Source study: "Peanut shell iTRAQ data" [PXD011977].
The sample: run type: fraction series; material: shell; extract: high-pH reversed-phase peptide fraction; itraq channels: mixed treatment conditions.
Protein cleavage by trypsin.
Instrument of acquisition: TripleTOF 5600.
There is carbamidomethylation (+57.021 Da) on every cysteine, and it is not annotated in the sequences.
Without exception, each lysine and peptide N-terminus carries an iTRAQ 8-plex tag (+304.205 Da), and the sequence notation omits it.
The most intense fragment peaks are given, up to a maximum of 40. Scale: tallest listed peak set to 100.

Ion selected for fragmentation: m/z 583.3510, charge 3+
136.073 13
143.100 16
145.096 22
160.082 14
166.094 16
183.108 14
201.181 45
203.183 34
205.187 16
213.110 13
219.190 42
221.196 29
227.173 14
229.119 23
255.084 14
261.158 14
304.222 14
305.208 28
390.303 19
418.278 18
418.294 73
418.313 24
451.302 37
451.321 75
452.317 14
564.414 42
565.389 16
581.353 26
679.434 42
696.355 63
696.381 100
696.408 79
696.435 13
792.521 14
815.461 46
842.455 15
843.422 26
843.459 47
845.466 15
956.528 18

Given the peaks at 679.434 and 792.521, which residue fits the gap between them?
Taking the difference yields 113.087, in agreement with leucine or isoleucine (L/I), residue mass 113.084.

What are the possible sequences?
IYDFLLDLK [99%]

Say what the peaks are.
y1 +K 451.321 | y3 +DL 679.434 | y4 +L 792.521 | b1 +I 418.294 | b2 +Y 581.353 | b3 +D 696.381 | b4 +F 843.459 | b5 +L 956.528 | a1 390.303 | a4 815.461 | imm Y 136.073

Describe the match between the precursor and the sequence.
Calculation gives m/z 583.3533, hence an error of -4.0 ppm.

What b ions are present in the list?
b1, b2, b3, b4 and b5.